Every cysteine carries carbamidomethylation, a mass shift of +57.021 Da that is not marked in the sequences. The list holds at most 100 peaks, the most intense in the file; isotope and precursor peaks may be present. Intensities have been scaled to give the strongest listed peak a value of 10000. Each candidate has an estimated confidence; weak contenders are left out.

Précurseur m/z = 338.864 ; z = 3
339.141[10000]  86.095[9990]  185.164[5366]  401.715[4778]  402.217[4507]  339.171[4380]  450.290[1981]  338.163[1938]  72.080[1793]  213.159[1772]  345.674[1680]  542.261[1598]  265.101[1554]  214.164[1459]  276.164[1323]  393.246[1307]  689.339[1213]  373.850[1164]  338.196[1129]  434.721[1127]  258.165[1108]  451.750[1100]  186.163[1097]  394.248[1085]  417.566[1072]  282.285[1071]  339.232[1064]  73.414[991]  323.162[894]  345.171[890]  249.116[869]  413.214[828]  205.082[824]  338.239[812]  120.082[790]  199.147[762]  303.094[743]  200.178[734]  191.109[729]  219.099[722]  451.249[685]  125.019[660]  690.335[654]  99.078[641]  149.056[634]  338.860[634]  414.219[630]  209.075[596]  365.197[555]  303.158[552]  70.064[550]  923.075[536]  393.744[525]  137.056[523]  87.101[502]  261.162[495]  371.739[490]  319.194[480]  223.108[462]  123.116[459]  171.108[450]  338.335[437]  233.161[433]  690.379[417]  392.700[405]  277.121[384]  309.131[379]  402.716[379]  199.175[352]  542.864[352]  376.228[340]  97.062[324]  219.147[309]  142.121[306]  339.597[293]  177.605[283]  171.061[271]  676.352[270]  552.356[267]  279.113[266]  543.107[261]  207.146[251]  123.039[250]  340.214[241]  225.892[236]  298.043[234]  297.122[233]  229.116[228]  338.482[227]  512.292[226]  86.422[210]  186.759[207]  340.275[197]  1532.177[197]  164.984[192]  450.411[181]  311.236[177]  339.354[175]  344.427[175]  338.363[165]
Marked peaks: 72.080 Imm-V, 86.095 Imm-L/I, 120.082 Imm-F, 185.164 a2, 213.159 b2, 261.162 internal LF, 276.164 y2, 338.860 precursor³⁺, 345.171 y5²⁺, 401.715 y6²⁺, 402.217 y6²⁺ M+1, 402.716 y6²⁺ M+2, 451.249 y7²⁺, 542.261 y4, 689.339 y5
Candidate peptides: {"LVLFEHTR": "99%"}
PTMs: none; Elemental formula: C47H75N13O12; Calculated monoisotopic mass: 1013.5658 Da; Explained intensity: 36%; Backbone bonds with an ion: 5 of 7; Observed mass: 1013.570 Da; Residues whose order the peaks leave open: E5-H6, T7-R8

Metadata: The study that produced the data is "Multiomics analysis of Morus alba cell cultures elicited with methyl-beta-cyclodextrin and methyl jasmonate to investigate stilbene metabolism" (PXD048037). The sample was taken from Morus alba. Morus alba cell suspension cultures were elicited with methyl-beta-cyclodextrin plus methyl jasmonate to study stilbene biosynthesis. Elicited and control cultures were sampled over a time course, and label-free proteomics was run at 24, 48 and 72 hours alongside RNA-seq used to reannotate the genome. Sample details: material: suspension culture cells; extract: total protein, phenol extraction, tryptic digest. Proteolysis was carried out with trypsin. MS2 spectra: CID, acquired on 6550 iFunnel Q-TOF LC/MS.